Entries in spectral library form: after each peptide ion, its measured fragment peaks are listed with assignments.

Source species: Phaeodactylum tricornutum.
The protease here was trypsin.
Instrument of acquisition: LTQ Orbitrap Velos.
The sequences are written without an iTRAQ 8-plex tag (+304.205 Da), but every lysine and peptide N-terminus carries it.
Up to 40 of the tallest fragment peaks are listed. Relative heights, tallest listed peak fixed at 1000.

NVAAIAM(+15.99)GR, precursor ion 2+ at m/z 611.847
-----
moz 110.07; int 123
moz 112.09; int 134; ion imm(R-NH3)
moz 143.10; int 119
moz 145.10; int 95
moz 147.11; int 123
moz 158.09; int 230; ion y1-NH3
moz 159.10; int 119
moz 175.12; int 555; ion y1
moz 201.18; int 385
moz 203.18; int 193
moz 205.19; int 138
moz 214.12; int 137
moz 215.11; int 95; ion y2-NH3
moz 219.19; int 130
moz 232.14; int 282; ion y2
moz 285.15; int 177
moz 287.14; int 199
moz 298.15; int 159
moz 315.18; int 123; ion y3-CH4SO
moz 344.18; int 146
moz 356.19; int 327
moz 358.18; int 115
moz 386.21; int 181; ion y4-CH4SO
moz 419.25; int 719; ion b1
moz 490.33; int 183; ion a2
moz 499.30; int 109
moz 518.32; int 292; ion b2
moz 570.34; int 195
moz 579.84; int 252; ion p-CH4SO++
moz 589.35; int 303; ion b3
moz 641.37; int 420; ion y7-CH4SO
moz 642.39; int 107; ion b4-H2O
moz 660.39; int 438; ion b4
moz 740.44; int 273; ion y8-CH4SO
moz 745.49; int 94
moz 750.43; int 114
moz 854.48; int 1000
moz 1012.58; int 119
moz 1014.60; int 197
moz 1016.58; int 138
-----
P(correct): 0.99

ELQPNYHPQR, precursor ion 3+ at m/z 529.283
-----
moz 101.07; int 67; ion imm(Q)
moz 110.07; int 841; ion imm(H)
moz 136.07; int 213; ion imm(Y)
moz 145.11; int 105
moz 157.10; int 66
moz 159.10; int 131
moz 160.09; int 70
moz 161.11; int 108
moz 162.09; int 177
moz 175.12; int 326; ion y1
moz 201.18; int 147
moz 203.18; int 84
moz 212.10; int 185; ion PN internal
moz 219.19; int 173
moz 223.20; int 93
moz 323.22; int 168
moz 383.20; int 91; ion y3-NH3
moz 400.23; int 735; ion y3
moz 434.25; int 1000; ion b1
moz 456.22; int 143; ion y7++
moz 468.60; int 89
moz 479.28; int 87
moz 505.28; int 96
moz 512.20; int 89
moz 519.34; int 100; ion a2
moz 532.30; int 70
moz 537.29; int 240; ion y4
moz 547.33; int 510; ion b2
moz 550.31; int 245
moz 564.36; int 109
moz 615.32; int 230
moz 666.36; int 307
moz 675.39; int 385; ion b3
moz 700.35; int 211; ion y5
moz 730.35; int 108
moz 814.39; int 126; ion y6
moz 886.48; int 73; ion b5
moz 894.42; int 100; ion y7-NH3
moz 911.44; int 653; ion y7
moz 1465.74; int 79
-----
P(correct): 0.99